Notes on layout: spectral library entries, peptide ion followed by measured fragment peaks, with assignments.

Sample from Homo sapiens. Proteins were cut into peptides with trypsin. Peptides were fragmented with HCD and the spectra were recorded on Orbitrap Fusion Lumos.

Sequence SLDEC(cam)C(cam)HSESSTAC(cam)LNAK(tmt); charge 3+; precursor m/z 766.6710
110.071[8] imm H
116.016[2]
119.370[2]
133.043[19] imm C(cam)
133.052[3]
166.107[4]
171.076[3]
173.114[5]
173.128[54] a2
175.119[3]
178.320[40]
178.340[22]
181.208[4]
183.079[3]
201.123[11] b2
215.139[4]
230.170[34] cleaved tag
243.679[4]
246.127[16]
298.098[6] internal C(cam)H
316.151[9] b3
376.276[57] y1
388.167[4] internal C(cam)LN
447.313[57] y2
457.296[4]
544.329[17] y3-NH3
561.356[100] y3
572.321[11]
583.195[6]
657.413[8] y4-NH3
674.214[7]
674.439[33] y4
702.202[6]
706.450[5]
749.455[16]
817.440[8] y5-NH3
834.467[19] y5
874.319[7] a7
902.315[10] b7
905.505[11] y6
918.272[9]
987.291[5]
989.345[10] b8
1005.303[7]
1056.289[4]
1100.383[6] b9-H2O
1118.395[14] b9
1157.357[9]
1175.367[7]
1205.428[11] b10
Confidence in the match: high, 99%

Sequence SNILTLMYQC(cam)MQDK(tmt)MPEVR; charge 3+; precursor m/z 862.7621
110.071[3]
115.050[6]
120.081[6]
136.076[7] imm Y
141.102[3]
157.061[10]
159.092[3]
167.045[6]
169.097[2]
169.134[4]
174.087[7] a2
175.119[17] y1
178.330[16]
185.056[11] b2-NH3
187.144[10]
197.128[5]
199.181[3]
200.139[5]
202.082[100] b2
215.139[13]
217.137[3]
227.104[3]
230.170[22] cleaved tag
257.161[3] y2-NH3
267.116[5]
270.145[9]
274.188[29] y2
287.172[6] a3
292.130[4]
297.157[3] b3-H2O
310.213[12]
315.167[33] b3
329.233[2]
346.182[4] internal TLM
376.277[10]
383.231[3]
398.204[5]
416.214[3]
428.252[3] b4
442.322[4]
466.266[3]
475.343[2]
483.256[5] y4-NH3
484.279[3]
493.279[2]
494.263[3]
494.795[21] y6++
495.296[21] y6++ 13C
500.284[18] y4
511.288[8] b5-H2O
512.282[4]
529.297[5] b5
552.308[4] y7++
607.347[2]
616.844[2]
624.369[3] b6-H2O
631.327[6] y5
633.417[2]
682.358[3]
682.856[3]
715.402[4] internal K(tmt)MPE
761.870[5] y10++
762.375[11]
817.391[5] y11-NH3++
817.891[8] y11-NH3++ 13C
825.899[5] y11++
826.404[17]
832.457[3]
834.474[3]
907.434[19] y12++
907.934[32] y12++ 13C
964.943[3]
965.447[4]
972.951[9] y13++
973.454[38]
988.576[12] y6
1029.493[5] y14++
1029.994[20]
1030.496[33]
1048.550[2]
1058.504[2]
1072.001[5]
1080.021[6] y15++
1080.517[35]
1081.019[54]
1098.589[2]
1099.049[3]
1099.568[3]
1103.608[3] y7
1128.050[3] y16-NH3++
1137.061[16]
1137.559[28]
1194.113[4]
1231.669[3] y8
1232.661[3]
1314.582[2]
1363.710[3]
1522.743[3] y10
1523.730[4]
1524.705[3]
Confidence in the match: high, 99%

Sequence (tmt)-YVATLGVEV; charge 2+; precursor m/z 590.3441
110.071[4]
118.086[4] y1
120.081[9]
136.076[5] imm Y
157.097[3] internal GV
158.092[2]
159.092[3]
171.113[1] internal VA
175.119[9]
178.318[6]
178.338[6]
183.113[18]
183.149[1]
187.144[2] internal TL-CO
197.129[1] internal TL-H2O
199.071[1]
201.123[4]
211.107[2]
215.140[1] internal TL
216.098[2]
226.119[1]
229.118[41] y2-H2O
230.115[1]
230.170[16] cleaved tag
232.139[1]
240.098[1]
247.130[3] y2
260.139[3]
268.140[3]
269.125[2]
286.150[7]
288.134[3]
313.246[1]
323.692[4]
332.700[2]
343.256[2]
365.238[2] a1
366.237[3]
375.227[1]
376.276[10]
380.235[7]
393.234[11] b1
408.748[1]
417.750[2]
464.308[2] a2
465.787[2]
472.229[1]
473.328[2]
475.341[1]
477.324[2]
489.255[2]
489.358[1]
490.318[2]
492.303[15] b2
546.279[6]
546.375[1]
563.340[21] b3
573.274[2]
595.863[2]
604.373[1]
620.364[4]
636.391[3] a4
646.377[16] b4-H2O
652.406[1]
658.377[1]
664.387[48] b4
687.358[1]
693.920[1]
694.428[1]
731.456[1]
733.442[1]
744.366[2]
745.359[1]
749.473[3] a5
759.460[7] b5-H2O
761.432[1]
762.442[1]
777.470[16] b5
779.445[2]
792.415[1]
816.480[2] b6-H2O
834.492[100] b6
834.681[1]
905.563[6] a7
933.560[12] b7
1062.597[2] b8
Confidence in the match: high, 99%